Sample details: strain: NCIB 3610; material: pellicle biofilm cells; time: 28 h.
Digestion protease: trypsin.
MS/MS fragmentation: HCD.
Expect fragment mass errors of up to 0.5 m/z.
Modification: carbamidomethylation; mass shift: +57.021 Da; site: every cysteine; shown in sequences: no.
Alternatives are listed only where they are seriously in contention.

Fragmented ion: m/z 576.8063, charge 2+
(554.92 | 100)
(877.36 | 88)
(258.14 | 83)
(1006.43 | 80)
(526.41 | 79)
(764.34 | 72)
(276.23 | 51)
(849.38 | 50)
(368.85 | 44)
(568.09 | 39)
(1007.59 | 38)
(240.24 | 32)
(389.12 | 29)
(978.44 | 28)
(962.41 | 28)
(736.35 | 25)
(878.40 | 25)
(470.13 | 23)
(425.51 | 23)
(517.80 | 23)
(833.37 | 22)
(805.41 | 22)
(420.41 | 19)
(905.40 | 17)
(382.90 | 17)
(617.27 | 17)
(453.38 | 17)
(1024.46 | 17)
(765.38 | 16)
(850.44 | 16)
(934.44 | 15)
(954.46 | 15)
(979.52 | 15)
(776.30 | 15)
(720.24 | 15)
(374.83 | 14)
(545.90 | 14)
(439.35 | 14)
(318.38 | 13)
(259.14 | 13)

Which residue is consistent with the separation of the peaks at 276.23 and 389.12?
The spacing of 112.89 matches leucine or isoleucine (L/I), whose residue mass is 113.08.

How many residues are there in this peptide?
Its length is 9 residues.

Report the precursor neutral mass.
That works out to 1151.598 Da: (m/z − 1.00728) × 2.

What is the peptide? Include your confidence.
TPDRFFLEK - confident

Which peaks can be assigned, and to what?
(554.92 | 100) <?>
(877.36 | 88) <b7>
(258.14 | 83) <?>
(1006.43 | 80) <b8>
(526.41 | 79) <y8²⁺>
(764.34 | 72) <b6>
(276.23 | 51) <y2>
(849.38 | 50) <?>
(368.85 | 44) <?>
(568.09 | 39) <prec-H2O²⁺>
(1007.59 | 38) <b8 13C>
(240.24 | 32) <?>
(389.12 | 29) <y3>
(978.44 | 28) <a8>
(962.41 | 28) <?>
(736.35 | 25) <a6>
(878.40 | 25) <b7 13C>
(470.13 | 23) <b4>
(425.51 | 23) <?>
(517.80 | 23) <?>
(833.37 | 22) <?>
(805.41 | 22) <?>
(420.41 | 19) <y6²⁺>
(905.40 | 17) <?>
(382.90 | 17) <?>
(617.27 | 17) <b5>
(453.38 | 17) <?>
(1024.46 | 17) <?>
(765.38 | 16) <b6 13C>
(850.44 | 16) <?>
(934.44 | 15) <?>
(954.46 | 15) <y7>
(979.52 | 15) <?>
(776.30 | 15) <?>
(720.24 | 15) <?>
(374.83 | 14) <?>
(545.90 | 14) <?>
(439.35 | 14) <b7²⁺>
(318.38 | 13) <?>
(259.14 | 13) <?>